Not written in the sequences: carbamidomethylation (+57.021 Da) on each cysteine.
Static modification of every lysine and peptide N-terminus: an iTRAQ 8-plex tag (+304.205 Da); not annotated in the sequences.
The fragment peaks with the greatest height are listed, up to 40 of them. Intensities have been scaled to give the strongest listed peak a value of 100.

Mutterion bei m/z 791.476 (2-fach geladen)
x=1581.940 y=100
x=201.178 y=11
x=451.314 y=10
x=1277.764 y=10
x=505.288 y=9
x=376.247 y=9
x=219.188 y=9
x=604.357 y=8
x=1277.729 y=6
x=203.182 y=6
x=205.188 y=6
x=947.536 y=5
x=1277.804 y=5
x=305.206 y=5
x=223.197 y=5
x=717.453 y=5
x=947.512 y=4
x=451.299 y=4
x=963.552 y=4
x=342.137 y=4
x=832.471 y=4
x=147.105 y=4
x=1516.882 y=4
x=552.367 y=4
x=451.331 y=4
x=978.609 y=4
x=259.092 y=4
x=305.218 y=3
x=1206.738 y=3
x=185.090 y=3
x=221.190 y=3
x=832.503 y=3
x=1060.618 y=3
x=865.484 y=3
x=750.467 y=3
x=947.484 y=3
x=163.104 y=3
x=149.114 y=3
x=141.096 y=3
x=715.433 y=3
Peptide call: AEVIDDLAK
Assignment confidence: near certain, 99%
Chemical formula: C56[13C]14H120N16[15N]2O22; Matched intensity: 20%
Fragment matches:
451.314 y1
750.467 y4
865.484 y5
376.247 b1
505.288 b2
604.357 b3
717.453 b4
832.471 b5
947.512 b6
1060.618 y7-NH3

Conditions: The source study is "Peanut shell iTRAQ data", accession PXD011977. Sample origin: Arachis hypogaea. Sample details: run type: fraction series; material: shell; extract: high-pH reversed-phase peptide fraction; itraq channels: mixed treatment conditions. Proteolytic enzyme: trypsin. What were the spectra measured on? TripleTOF 5600.